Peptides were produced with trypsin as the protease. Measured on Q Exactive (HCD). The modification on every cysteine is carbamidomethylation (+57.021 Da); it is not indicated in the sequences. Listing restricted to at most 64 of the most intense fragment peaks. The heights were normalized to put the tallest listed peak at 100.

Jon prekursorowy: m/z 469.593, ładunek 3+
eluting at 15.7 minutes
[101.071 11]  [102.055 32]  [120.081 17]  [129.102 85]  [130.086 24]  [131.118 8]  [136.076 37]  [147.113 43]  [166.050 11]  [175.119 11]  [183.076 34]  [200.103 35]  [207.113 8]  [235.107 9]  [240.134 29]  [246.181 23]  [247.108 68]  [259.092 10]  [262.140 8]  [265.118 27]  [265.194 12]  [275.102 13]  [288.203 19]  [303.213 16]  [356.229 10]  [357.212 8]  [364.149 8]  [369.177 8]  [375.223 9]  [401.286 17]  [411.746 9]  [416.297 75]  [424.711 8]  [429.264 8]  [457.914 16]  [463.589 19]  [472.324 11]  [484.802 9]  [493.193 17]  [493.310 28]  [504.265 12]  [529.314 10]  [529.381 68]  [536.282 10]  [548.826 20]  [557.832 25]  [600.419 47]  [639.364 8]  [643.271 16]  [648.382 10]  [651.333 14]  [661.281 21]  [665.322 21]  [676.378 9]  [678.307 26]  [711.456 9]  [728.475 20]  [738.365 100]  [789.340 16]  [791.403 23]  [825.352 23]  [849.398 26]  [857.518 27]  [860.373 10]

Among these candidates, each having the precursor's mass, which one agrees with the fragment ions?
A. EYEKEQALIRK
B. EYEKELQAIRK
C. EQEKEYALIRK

A = EYEKEQALIRK.

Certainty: confident, 99%
Matched peaks: 101.07 immonium Q, 102.06 a(1), 129.10 y(1)-H2O, 130.09 y(1)-NH3, 136.08 immonium Y, 147.11 y(1), 200.10 int(QA), 265.12 a(2), 265.19 y(4)^2, 275.10 b(2)-H2O, 303.21 y(2), 356.23 y(6)-NH3^2, 416.30 y(3), 429.26 y(7)^2, 463.59 precursor-H2O^3, 484.80 y(8)-NH3^2, 493.31 y(8)^2, 529.38 y(4), 548.83 y(9)-H2O^2, 557.83 y(9)^2, 600.42 y(5), 639.36 y(10)^2, 661.28 b(5)-H2O, 711.46 y(6)-NH3, 728.48 y(6), 789.34 b(6)-H2O, 857.52 y(7), 860.37 b(7)-H2O